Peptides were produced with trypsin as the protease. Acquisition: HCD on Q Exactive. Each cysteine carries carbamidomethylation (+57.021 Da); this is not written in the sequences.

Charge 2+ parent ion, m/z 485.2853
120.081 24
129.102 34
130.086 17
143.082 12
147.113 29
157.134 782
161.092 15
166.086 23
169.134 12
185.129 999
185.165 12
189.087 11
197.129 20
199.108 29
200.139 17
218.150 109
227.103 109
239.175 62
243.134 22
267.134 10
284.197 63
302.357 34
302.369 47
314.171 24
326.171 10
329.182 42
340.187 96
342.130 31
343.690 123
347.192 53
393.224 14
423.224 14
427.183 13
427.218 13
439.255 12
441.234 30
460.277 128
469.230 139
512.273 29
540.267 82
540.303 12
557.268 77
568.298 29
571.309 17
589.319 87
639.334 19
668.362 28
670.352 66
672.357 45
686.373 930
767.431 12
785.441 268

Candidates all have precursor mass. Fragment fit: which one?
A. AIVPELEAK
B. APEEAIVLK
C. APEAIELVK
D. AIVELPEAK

Choice A, AIVPELEAK. b and y ions matched: 11 for A, 2 for B, 1 for C and 9 for D.

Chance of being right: 99%
Labelled peaks:
y(1)	147.113
y(2)	218.150
y(3)	347.192
y(4)	460.277
y(5)	589.319
y(6)	686.373
y(6)++	343.690
y(7)	785.441
y(7)++	393.224
b(2)	185.129
b(3)	284.197
y(1)-H2O	129.102
y(1)-NH3	130.086
y(2)-H2O	200.139
y(3)-H2O	329.182
y(5)-H2O	571.309
y(6)-H2O	668.362
y(7)-H2O	767.431
a(2)	157.134
int(VP-CO)	169.134
int(VP)	197.129
int(PE-CO)	199.108
int(PE)	227.103
int(EL)	243.134
int(LEA)	314.171
int(VPE)	326.171
int(PEL)	340.187
int(IVPE)	439.255
int(PELE)	469.230
int(PELEA)	540.267